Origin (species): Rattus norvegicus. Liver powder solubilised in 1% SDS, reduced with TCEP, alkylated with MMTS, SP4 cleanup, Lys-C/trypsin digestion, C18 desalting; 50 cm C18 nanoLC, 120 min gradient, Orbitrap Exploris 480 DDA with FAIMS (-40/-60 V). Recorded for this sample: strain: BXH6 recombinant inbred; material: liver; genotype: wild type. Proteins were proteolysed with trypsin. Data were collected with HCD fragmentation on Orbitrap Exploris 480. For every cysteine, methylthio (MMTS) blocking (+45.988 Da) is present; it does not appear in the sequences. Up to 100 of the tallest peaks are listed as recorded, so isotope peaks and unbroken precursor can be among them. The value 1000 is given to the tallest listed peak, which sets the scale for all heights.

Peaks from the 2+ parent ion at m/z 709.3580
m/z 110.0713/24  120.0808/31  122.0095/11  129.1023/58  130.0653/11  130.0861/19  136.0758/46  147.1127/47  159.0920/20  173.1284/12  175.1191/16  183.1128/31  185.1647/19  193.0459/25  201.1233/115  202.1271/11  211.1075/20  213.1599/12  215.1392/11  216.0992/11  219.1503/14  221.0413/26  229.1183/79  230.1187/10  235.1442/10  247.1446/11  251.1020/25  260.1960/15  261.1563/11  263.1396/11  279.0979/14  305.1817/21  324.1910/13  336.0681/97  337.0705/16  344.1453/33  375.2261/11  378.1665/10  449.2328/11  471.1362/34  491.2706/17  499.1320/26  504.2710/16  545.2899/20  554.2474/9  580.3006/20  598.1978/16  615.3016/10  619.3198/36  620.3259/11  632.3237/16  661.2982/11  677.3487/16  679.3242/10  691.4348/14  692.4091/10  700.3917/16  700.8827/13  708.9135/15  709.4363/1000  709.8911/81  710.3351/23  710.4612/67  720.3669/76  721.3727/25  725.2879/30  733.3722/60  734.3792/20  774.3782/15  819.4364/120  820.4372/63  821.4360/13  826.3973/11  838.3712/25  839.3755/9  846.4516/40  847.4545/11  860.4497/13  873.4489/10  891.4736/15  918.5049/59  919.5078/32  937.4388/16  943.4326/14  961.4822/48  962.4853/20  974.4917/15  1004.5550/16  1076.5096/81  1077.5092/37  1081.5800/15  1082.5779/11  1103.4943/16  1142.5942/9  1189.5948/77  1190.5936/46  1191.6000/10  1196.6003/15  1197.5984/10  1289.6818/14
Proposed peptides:
  EVLDDLTQEDLK	99%
PTMs: none | Formula: C60H100N14O25 | Calculated mass: 1416.6984 Da | Precursor error: +2.1 ppm | Intensity explained: 26% | Cleavages seen: 10 of 11 | Organism: Rattus norvegicus
Explained peaks:
201.1233 a2
1076.5096 y9
229.1183 b2
1189.5948 y10
733.3722 y6
129.1023 y1-H2O
961.4822 y8
147.1127 y1
1190.5936 y10 M+1
846.4516 y7
1077.5092 y9 M+1
344.1453 int. LDD
962.4853 y8 M+1
211.1075 b2-H2O
734.3792 y6 M+1
130.0861 y1-NH3
632.3237 y5
504.2710 y4
260.1960 y2
324.1910 b3-H2O
375.2261 y3
847.4545 y7 M+1
202.1271 a2 M+1
615.3016 y5-NH3
1191.6000 y10 M+2
554.2474 b5-H2O